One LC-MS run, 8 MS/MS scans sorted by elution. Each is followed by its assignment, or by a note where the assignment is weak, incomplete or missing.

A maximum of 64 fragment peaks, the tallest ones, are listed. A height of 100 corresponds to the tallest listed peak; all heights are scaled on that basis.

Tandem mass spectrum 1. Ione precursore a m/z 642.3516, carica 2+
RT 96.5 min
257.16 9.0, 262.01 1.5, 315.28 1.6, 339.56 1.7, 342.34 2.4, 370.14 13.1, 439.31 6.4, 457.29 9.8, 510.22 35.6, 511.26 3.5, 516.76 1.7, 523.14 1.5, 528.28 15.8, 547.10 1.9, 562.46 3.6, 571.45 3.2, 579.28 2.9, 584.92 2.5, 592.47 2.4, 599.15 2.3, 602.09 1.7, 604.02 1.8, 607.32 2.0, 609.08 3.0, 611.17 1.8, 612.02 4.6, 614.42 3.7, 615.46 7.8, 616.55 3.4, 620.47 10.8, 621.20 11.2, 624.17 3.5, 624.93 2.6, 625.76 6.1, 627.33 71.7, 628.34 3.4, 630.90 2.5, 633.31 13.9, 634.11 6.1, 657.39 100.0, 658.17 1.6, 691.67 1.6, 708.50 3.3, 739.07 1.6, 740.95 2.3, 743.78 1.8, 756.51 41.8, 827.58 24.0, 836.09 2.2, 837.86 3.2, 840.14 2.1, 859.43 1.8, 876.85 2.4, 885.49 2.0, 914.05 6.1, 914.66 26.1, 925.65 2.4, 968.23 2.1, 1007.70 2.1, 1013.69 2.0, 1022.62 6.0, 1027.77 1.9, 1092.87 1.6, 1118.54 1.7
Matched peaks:
| m/z | ion |
|---|---|
| 657.39 | y6 |
| 756.51 | y7 +V |
| 827.58 | y8 +A |
| 914.66 | y9 +S |
| 571.45 | y11^2 +NL |
| 257.16 | b2 +[+43.0058]-VN |
| 370.14 | b3 +L |
| 457.29 | b4 +S |
| 528.28 | b5 +A |
| 627.33 | b6 +V |
| 1022.62 | b10 |
| 439.31 | b4-H2O |
| 510.22 | b5-H2O |
| 342.34 | a3 |
| 633.31 | prec-H2O^2 |
| 628.34 | b6+i |
Peptide call: [+43.0058]-VNLSAVPANIDK - 90%

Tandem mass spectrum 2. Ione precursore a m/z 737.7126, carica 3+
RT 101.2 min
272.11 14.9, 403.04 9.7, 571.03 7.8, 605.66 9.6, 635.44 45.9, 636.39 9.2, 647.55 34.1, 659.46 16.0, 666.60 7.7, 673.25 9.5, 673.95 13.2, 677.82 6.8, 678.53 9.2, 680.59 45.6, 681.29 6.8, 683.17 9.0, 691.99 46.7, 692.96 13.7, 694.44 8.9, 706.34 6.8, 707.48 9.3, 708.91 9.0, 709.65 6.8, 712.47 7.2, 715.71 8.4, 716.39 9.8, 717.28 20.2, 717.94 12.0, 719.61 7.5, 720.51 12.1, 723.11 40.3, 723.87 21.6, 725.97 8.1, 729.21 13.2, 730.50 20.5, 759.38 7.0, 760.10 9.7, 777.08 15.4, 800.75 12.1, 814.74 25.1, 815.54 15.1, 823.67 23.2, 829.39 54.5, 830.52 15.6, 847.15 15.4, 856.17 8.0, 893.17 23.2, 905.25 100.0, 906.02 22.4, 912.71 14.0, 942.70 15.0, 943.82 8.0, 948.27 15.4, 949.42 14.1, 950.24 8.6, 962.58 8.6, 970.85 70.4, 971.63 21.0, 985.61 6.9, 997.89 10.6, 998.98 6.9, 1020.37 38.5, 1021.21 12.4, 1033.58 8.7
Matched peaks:
| m/z | ion |
|---|---|
| 659.46 | y7 |
| 730.50 | y8 +A |
| 829.39 | y9 +V |
| 942.70 | y10 +L |
| 708.91 | y14^2 |
| 759.38 | y15^2 +T |
| 823.67 | y16^2 +Q |
| 905.25 | y17^2 +Y |
| 970.85 | y18^2 +M |
| 647.55 | y18^3 |
| 1020.37 | y19^2 +V |
| 680.59 | y19^3 |
| 272.11 | b2 +[+43.0058]-EV |
| 403.04 | b3 +M |
| 694.44 | b5 +YQ |
| 635.44 | b10^2 |
| 691.99 | b11^2 +L |
| 777.08 | b13^2 +VA |
| 856.17 | b15^2 +SA |
| 912.71 | b16^2 +L |
| 948.27 | b17^2 +A |
| 997.89 | b18^2 +V |
| 712.47 | y8-H2O |
| 985.61 | b8-H2O |
| 847.15 | b15-H2O^2 |
| 830.52 | y9+i |
| 943.82 | y10+i |
Peptide call: [+43.0058]-EVMYQTAHHELVASALAVAK - 85%

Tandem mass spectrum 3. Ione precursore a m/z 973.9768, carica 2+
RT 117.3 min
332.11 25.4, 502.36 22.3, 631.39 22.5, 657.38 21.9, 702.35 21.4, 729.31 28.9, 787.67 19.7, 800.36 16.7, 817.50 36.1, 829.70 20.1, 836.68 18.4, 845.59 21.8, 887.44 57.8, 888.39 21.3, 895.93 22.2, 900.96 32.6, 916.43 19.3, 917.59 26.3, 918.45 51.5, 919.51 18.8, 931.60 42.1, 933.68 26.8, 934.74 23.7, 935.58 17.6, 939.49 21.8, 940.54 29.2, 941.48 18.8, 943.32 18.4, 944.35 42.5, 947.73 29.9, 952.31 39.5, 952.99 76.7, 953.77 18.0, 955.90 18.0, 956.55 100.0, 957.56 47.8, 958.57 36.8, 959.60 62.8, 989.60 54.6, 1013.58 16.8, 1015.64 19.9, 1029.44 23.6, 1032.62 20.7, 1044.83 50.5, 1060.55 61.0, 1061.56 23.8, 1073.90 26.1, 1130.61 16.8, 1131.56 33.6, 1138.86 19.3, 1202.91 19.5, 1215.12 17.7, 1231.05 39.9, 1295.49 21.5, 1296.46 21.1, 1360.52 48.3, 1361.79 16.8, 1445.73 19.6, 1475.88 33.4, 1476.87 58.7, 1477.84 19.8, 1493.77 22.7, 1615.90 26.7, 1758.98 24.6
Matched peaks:
| m/z | ion |
|---|---|
| 332.11 | y3 +ANK |
| 502.36 | y5 +AV |
| 631.39 | y6 +E |
| 817.50 | y7 +W |
| 918.45 | y8 +T |
| 989.60 | y9 +A |
| 1060.55 | y10 +A |
| 1131.56 | y11 +A |
| 1360.52 | y13 +DN |
| 845.59 | y16^2 +TDL |
| 702.35 | b6 |
| 887.44 | b8 +NA |
| 1029.44 | b10 +AA |
| 1130.61 | b11 +T |
| 1445.73 | b13 +WE |
| 1615.90 | b15 +AV |
| 800.36 | y7-NH3 |
| 940.54 | b9-H2O |
| 888.39 | b8+i |
| 919.51 | y8+i |
| 1061.56 | y10+i |
Peptide call: [+57.0215]-LSTDLDNAAATWEAVANK - 55%

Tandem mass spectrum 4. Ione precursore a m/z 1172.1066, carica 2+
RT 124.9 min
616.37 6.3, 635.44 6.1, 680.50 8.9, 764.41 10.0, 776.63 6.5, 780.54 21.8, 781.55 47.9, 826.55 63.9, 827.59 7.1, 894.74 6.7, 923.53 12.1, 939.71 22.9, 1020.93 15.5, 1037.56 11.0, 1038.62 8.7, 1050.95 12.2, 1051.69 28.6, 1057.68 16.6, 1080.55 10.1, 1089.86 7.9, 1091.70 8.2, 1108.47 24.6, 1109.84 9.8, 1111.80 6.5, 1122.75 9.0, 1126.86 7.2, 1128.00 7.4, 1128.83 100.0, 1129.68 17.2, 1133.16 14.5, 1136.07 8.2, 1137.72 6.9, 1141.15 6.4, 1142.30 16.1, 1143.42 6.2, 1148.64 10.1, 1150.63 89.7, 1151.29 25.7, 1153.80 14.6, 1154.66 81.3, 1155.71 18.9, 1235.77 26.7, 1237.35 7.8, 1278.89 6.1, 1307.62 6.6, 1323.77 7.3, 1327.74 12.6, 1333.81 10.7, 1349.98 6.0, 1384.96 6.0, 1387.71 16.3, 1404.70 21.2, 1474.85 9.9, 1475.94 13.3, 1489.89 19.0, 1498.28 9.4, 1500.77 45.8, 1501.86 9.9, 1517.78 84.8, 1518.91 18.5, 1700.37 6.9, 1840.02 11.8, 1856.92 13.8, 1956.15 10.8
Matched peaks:
| m/z | ion |
|---|---|
| 616.37 | y5 |
| 826.55 | y7 +PL |
| 939.71 | y8 +L |
| 1235.77 | y12 |
| 1020.93 | y19^2 |
| 923.53 | b7 |
| 1037.56 | b8 +N |
| 1108.47 | b9 +A |
| 1404.70 | b13 |
| 1517.78 | b14 +L |
| 1856.92 | b17 +PLE |
| 1956.15 | b18 +V |
| 1387.71 | b13-NH3 |
| 1500.77 | b14-NH3 |
| 1080.55 | a9 |
| 827.59 | y7+i |
| 1038.62 | b8+i |
| 1501.86 | b14-NH3+i |
| 1518.91 | b14+i |
Peptide call: [+43.0058]-MERTTNFNAGPAALPLEVLQK - 50%

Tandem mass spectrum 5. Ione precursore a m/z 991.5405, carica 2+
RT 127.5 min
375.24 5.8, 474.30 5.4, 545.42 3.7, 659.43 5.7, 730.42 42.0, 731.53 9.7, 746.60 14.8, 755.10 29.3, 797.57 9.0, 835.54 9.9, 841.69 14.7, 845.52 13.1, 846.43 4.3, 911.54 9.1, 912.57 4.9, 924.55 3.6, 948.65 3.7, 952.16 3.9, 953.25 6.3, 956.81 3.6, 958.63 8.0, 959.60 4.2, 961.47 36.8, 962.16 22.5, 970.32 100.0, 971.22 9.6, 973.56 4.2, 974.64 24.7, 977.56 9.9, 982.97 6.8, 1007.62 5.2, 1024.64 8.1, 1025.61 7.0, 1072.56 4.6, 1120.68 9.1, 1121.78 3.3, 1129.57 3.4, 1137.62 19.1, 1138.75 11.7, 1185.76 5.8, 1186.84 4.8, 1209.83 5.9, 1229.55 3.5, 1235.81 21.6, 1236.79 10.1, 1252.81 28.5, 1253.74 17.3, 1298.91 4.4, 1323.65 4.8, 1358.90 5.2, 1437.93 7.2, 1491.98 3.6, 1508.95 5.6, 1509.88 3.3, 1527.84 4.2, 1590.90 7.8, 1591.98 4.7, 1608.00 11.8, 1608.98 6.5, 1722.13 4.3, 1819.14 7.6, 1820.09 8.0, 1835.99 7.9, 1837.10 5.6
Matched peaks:
| m/z | ion |
|---|---|
| 375.24 | y3 +LDK |
| 474.30 | y4 +V |
| 545.42 | y5 +A |
| 659.43 | y6 +N |
| 730.42 | y7 +A |
| 845.52 | y8 +D |
| 958.63 | y9 +I |
| 1185.76 | y11 +NI |
| 1298.91 | y12 +L |
| 841.69 | y15^2 +NRL |
| 797.57 | b6 |
| 911.54 | b7 +N |
| 1024.64 | b8 +I |
| 1137.62 | b9 +I |
| 1252.81 | b10 +D |
| 1323.65 | b11 +A |
| 1437.93 | b12 +N |
| 1508.95 | b13 +A |
| 755.10 | b13^2 |
| 1608.00 | b14 +V |
| 1835.99 | b16 +LD |
| 1007.62 | b8-NH3 |
| 1120.68 | b9-NH3 |
| 1235.81 | b10-NH3 |
| 1491.98 | b13-NH3 |
| 1590.90 | b14-NH3 |
| 1819.14 | b16-NH3 |
| 731.53 | y7+i |
| 846.43 | y8+i |
| 912.57 | b7+i |
| 959.60 | y9+i |
| 1121.78 | b9-NH3+i |
| 1138.75 | b9+i |
| 1186.84 | y11+i |
| 1236.79 | b10-NH3+i |
| 1253.74 | b10+i |
| 1509.88 | b13+i |
| 1591.98 | b14-NH3+i |
| 1608.98 | b14+i |
| 1820.09 | b16-NH3+i |
| 1837.10 | b16+i |
Peptide call: [+43.0058]-QENRLLNIIDANAVLDK - 70%

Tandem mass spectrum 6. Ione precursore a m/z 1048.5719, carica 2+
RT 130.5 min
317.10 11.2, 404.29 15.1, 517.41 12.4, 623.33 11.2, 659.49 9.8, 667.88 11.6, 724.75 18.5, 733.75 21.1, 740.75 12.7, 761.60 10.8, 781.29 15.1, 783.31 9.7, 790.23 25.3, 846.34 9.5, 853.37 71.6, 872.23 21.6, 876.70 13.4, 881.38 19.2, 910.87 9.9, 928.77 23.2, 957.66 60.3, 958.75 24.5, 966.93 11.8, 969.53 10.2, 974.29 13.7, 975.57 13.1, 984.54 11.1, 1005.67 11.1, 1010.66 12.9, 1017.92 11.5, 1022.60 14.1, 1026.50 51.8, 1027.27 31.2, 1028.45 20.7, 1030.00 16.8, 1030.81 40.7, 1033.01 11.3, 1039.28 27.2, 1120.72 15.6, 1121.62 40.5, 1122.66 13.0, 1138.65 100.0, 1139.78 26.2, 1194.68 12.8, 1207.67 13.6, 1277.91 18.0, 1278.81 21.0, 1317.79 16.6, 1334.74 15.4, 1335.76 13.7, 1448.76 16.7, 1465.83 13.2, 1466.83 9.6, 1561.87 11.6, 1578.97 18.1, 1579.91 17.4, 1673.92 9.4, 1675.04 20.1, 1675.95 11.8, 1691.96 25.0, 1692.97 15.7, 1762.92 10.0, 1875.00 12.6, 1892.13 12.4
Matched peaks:
| m/z | ion |
|---|---|
| 404.29 | y4 |
| 517.41 | y5 +I |
| 761.60 | y7 +ML |
| 957.66 | y9 +PV |
| 853.37 | y15^2 |
| 910.87 | y16^2 +D |
| 1138.65 | b9 |
| 1334.74 | b11 +PV |
| 667.88 | b11^2 |
| 1465.83 | b12 +M |
| 1578.97 | b13 +L |
| 1691.96 | b14 +I |
| 1892.13 | b16 +SI |
| 1022.60 | b8-NH3 |
| 1121.62 | b9-NH3 |
| 1317.79 | b11-NH3 |
| 1448.76 | b12-NH3 |
| 1561.87 | b13-NH3 |
| 1673.92 | b14-H2O |
| 1875.00 | b16-NH3 |
| 1207.67 | a10 |
| 1039.28 | prec-H2O^2 |
| 958.75 | y9+i |
| 1122.66 | b9-NH3+i |
| 1139.78 | b9+i |
| 1335.76 | b11+i |
| 1466.83 | b12+i |
| 1579.91 | b13+i |
| 1692.97 | b14+i |
Peptide call: QFDISERYVPVMLISIGK at M+1 - 99%

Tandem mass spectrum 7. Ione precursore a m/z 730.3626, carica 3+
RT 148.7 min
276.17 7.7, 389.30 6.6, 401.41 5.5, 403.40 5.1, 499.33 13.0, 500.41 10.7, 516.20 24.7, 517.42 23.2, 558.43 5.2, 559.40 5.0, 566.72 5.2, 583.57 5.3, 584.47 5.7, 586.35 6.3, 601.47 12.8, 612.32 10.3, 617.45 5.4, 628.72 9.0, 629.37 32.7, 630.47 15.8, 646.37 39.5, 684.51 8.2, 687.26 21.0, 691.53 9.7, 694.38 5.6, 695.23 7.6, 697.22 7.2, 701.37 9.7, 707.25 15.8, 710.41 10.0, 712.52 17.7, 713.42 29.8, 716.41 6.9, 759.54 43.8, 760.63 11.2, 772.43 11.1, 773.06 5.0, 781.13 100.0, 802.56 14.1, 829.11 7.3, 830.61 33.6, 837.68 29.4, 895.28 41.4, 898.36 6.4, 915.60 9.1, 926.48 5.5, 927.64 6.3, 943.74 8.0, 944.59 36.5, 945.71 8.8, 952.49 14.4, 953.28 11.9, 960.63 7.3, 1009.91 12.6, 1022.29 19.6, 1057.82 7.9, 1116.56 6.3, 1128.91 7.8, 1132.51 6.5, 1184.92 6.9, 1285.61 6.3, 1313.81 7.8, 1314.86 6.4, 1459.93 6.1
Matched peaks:
| m/z | ion |
|---|---|
| 276.17 | y2 +EK |
| 389.30 | y3 +I |
| 517.42 | y4 +Q |
| 759.54 | y6 +LE |
| 830.61 | y7 +A |
| 944.59 | y8 +N |
| 1057.82 | y9 +L |
| 1459.93 | y13 |
| 781.13 | y14^2 +T |
| 837.68 | y15^2 +I |
| 895.28 | y16^2 +D |
| 952.49 | y17^2 +D |
| 1009.91 | y18^2 +N |
| 516.20 | b5 |
| 629.37 | b6 +I |
| 898.36 | b9 +TPA |
| 1132.51 | b11 +YA |
| 772.43 | b15^2 |
| 1022.29 | b19^2 |
| 927.64 | y8-NH3 |
| 943.74 | y17-H2O^2 |
| 612.32 | b6-NH3 |
| 713.42 | b7-NH3 |
| 499.33 | b5-NH3 or y4-H2O |
| 646.37 | y5 or y11^2 |
| 630.47 | b6+i |
| 760.63 | y6+i |
| 945.71 | y8+i |
Peptide call: [+43.0058]-GANDDITPAYALNALEQIEK - 65%

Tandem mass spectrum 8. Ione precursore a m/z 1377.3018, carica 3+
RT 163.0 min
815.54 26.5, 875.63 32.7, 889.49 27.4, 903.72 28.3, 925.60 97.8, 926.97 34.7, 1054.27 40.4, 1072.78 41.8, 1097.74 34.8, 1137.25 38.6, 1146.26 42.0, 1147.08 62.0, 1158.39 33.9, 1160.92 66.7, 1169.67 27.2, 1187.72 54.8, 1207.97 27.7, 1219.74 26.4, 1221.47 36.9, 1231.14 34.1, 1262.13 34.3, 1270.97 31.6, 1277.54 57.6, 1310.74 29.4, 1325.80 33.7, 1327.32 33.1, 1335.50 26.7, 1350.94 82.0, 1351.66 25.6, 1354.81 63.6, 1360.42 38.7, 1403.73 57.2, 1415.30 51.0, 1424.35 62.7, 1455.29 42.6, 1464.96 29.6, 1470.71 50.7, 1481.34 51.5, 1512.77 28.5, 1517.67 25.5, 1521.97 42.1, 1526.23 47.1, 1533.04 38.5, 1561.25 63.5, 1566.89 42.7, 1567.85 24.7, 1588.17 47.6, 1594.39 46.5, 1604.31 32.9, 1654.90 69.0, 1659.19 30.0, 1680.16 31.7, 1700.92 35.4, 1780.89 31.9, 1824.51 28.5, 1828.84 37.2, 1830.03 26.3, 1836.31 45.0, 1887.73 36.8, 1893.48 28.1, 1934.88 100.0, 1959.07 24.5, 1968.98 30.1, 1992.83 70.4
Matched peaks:
| m/z | ion |
|---|---|
| 925.60 | y9 |
| 1072.78 | y10 +F |
| 1187.72 | y11 +D |
| 1350.94 | y12 +Y |
| 1566.89 | y14 +SE |
| 1455.29 | y25^2 |
| 1325.80 | b22^2 |
| 1680.16 | b28^2 or y15 |
| 1567.85 | y14+i |
Peptide call: C[+57.0215]DMVDDEELLELVEM[+15.9949]EVRDLLSEYDFPGDDVPVVK at M+1 - 85%

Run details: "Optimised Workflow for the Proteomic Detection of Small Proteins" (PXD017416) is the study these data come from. organism=Bacillus subtilis subsp. subtilis str. 168. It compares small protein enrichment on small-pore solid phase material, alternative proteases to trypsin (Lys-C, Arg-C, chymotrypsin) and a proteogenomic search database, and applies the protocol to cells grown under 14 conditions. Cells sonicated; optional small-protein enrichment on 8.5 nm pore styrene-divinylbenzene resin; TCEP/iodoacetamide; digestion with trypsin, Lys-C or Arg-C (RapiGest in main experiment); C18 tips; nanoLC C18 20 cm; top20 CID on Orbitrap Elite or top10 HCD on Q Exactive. Recorded for this sample: strain: 168 trp+; material: cells; extract: Lys-C digest; method: LTQ Orbitrap Elite, CID. enzyme=trypsin. How were the ions fragmented? By CID. Fragment tolerance: 0.5 m/z.